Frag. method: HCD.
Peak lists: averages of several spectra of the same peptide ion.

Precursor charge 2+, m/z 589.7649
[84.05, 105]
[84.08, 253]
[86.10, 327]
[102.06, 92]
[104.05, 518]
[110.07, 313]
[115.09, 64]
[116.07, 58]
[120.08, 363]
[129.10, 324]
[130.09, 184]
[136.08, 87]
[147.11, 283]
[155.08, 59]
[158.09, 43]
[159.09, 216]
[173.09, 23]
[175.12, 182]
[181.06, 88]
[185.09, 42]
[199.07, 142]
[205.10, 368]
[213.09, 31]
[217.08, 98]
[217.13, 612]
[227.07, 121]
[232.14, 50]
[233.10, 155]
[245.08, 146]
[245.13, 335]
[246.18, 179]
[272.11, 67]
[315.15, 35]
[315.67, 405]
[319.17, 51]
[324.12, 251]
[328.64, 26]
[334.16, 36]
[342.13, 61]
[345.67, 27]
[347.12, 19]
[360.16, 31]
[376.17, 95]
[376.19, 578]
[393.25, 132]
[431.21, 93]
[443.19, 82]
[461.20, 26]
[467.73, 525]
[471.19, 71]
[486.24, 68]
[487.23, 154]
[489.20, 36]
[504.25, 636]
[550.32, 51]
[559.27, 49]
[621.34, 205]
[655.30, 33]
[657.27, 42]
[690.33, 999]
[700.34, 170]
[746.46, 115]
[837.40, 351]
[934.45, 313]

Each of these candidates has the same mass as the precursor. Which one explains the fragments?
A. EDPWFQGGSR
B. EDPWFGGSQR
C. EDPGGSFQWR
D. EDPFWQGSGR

Choice D (EDPFWQGSGR). A count of matched b and y ions gives 9 for A, 7 for B, 6 for C and 13 for D.

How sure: 99%
Labelled peaks:
ion	m/z
imm(E-H2O)	84.05
a1	102.06
imm(F)	120.08
y1-NH3	158.09
imm(W)	159.09
y1	175.12
int(DP-CO)	185.09
int(DP)	213.09
a2	217.08
int(PF-CO)	217.13
b2-H2O	227.07
y2	232.14
b2	245.08
int(PF)	245.13
int(WQ)	315.15
y3	319.17
b3-H2O	324.12
int(FW)	334.16
b3	342.13
y6 2+	345.67
int(DPF)	360.16
y4	376.19
int(PFW)	431.21
a4	461.20
y8 2+	467.73
b4-H2O	471.19
y5-H2O	486.24
y5-NH3	487.23
b4	489.20
y5	504.25
int(PFWQ)	559.27
b5-H2O	657.27
y6	690.33
y7	837.40
y8	934.45